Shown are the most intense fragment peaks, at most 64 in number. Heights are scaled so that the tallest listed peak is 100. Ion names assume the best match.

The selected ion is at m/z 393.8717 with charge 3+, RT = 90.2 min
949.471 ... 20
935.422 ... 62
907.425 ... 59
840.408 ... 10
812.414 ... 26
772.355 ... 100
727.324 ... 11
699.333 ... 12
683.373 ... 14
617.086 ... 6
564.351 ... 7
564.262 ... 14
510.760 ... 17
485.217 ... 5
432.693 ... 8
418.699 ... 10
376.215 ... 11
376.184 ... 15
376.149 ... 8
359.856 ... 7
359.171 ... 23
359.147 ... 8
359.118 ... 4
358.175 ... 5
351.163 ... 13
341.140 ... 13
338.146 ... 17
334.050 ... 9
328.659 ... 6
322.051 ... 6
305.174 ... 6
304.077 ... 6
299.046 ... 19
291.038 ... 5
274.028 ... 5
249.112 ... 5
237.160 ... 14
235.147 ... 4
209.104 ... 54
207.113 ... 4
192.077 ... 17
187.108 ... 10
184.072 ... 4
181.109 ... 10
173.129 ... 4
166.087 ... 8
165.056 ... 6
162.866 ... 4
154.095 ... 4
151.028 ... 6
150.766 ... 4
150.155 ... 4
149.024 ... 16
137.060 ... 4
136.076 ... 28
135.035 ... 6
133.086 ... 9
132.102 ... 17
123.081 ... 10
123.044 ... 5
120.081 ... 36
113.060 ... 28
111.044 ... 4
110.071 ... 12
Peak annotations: 132.10 -> y1; 564.35 -> y4; 209.10 -> b2; 338.15 -> b3; 485.22 -> b4; 772.36 -> b6; 935.42 -> b7; 181.11 -> a2; 907.43 -> a7; 564.26 -> int. EFMR; 110.07 -> imm H; 120.08 -> imm F; 136.08 -> imm Y
Possible peptides:
* AHEFMRYLL - 99%
Formula: C55H82N14O13S
Explained intensity: 47%
Bonds covered: 7 of 8
Protein match: Ubiquitin carboxyl-terminal hydrolase 3 (USP3, Q9Y6I4)
Protein's organism: Homo sapiens
Precursor neutral mass: 1178.593 Da
Stretches of unproven order: A1-H2

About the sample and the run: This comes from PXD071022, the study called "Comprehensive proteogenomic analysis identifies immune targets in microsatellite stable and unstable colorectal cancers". Species of origin: Homo sapiens. The sample: material: primary tumor tissue (colon); clinical group: colorectal adenocarcinoma; extract: HLA class I peptides (W6/32 immunoprecipitation). Proteolytic digestion was not part of the sample preparation. Note that the instrument was Orbitrap Ascend.